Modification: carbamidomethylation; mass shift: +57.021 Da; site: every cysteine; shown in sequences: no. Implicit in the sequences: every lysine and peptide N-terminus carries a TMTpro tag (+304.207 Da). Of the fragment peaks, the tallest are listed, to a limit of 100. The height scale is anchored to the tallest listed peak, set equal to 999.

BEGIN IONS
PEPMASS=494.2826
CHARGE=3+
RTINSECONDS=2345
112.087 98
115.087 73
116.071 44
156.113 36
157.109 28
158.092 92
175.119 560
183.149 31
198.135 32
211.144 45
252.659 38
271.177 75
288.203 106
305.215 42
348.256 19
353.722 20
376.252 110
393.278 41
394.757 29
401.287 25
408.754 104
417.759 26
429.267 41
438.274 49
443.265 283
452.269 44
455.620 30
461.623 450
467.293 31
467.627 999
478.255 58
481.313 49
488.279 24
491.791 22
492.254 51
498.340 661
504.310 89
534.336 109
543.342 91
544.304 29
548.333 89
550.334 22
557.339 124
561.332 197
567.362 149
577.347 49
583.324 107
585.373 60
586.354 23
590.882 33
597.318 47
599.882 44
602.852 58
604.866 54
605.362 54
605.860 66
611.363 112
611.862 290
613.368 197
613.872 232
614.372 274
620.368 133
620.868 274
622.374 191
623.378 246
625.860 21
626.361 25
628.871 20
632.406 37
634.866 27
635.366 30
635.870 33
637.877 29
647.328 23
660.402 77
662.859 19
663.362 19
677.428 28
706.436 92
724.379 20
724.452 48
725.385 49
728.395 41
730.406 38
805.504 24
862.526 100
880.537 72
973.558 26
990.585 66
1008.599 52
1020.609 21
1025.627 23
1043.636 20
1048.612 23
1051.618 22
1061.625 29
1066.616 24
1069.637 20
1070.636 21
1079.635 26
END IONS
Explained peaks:
mz,ion
175.119,y(1)+
288.203,y(2)+
401.287,y(3)+
498.340,y(4)+
376.252,b(1)+
504.310,b(2)+
561.332,b(3)+
660.402,b(4)+
408.754,b(5)++
492.254,b(6)++
597.318,b(8)++
157.109,y(1)-H2O+
158.092,y(1)-NH3+
271.177,y(2)-NH3+
481.313,y(4)-NH3+
567.362,y(5)-H3PO4+
647.328,y(5)-H2O+
544.304,b(3)-NH3+
443.265,b(6)-H3PO4++
491.791,b(7)-H3PO4++
548.333,b(8)-H3PO4++
348.256,a(1)+
632.406,a(4)+
461.623,p-H3PO4+++
488.279,p-H2O+++
112.087,imm(R-NH3)
305.215,intact tag
Possible identities:
1. AQGVRS(+79.97)PLLR (firm, 99%)
Modifications: phosphorylation on S6
Monoisotopic mass: 1479.8248 Da
Protein: TBC1 domain family member 4 (TBC1D4, O60343)
Location: 661-670
Species: Homo sapiens
Observed mass: 1479.826 Da

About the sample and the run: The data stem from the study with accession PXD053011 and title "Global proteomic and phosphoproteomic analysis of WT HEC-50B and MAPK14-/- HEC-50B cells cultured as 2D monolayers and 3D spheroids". Material from Homo sapiens was analysed. Conditions of this sample: strain: HEC-50B; material: cells; time: 12 days culture; extract: phosphopeptides (Fe-NTA enrichment); mixed conditions: wild type and MAPK14 knockout, 2D monolayer and 3D spheroid; fraction: 4. The proteins underwent trypsin digestion. Spectra were acquired by HCD fragmentation; the instrument was Orbitrap Exploris 480.